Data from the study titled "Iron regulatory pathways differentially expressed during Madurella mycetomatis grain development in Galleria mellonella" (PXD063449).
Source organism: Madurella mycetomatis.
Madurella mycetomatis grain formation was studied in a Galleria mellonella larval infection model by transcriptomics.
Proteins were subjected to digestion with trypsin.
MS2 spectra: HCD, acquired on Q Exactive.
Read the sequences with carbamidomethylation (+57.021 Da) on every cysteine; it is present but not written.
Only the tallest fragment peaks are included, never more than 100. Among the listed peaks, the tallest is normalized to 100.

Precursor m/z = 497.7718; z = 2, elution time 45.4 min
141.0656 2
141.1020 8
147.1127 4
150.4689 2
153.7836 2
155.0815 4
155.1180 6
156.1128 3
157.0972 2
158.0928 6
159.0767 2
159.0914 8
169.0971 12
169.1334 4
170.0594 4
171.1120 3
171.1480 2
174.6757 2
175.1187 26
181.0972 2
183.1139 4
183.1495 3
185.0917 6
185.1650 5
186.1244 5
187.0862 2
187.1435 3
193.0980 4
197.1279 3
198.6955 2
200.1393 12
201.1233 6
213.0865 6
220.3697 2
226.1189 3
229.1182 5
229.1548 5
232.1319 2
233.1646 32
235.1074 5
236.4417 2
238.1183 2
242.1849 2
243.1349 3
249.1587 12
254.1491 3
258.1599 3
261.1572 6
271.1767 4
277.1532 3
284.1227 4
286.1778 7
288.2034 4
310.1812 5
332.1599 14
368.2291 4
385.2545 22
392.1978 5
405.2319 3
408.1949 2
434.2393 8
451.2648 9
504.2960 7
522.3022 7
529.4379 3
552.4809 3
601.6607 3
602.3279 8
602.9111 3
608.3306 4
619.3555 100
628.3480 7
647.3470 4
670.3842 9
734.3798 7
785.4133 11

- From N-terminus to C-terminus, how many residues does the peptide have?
  8 residues long.

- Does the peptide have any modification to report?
  Negative.

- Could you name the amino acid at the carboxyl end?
  That is arginine (R).

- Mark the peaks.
  y5 (619.3555), a2 (233.1646), y1 (175.1187), internal PAY (332.1599), internal YI-CO (249.1587), internal PA (169.0971), y3 (451.2648), internal PA-CO (141.1020), y3-NH3 (434.2393), y5-NH3 (602.3279), y6 (734.3798), y4 (522.3022), b2 (261.1572), internal DP-CO (185.0917), y1-NH3 (158.0928), internal DP (213.0865), internal AY (235.1074), y5²⁺ (310.1812), internal DPA (284.1227), y2 (288.2034), y2-NH3 (271.1767), internal YI (277.1532)

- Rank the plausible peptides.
  LFDPAYIR (99%)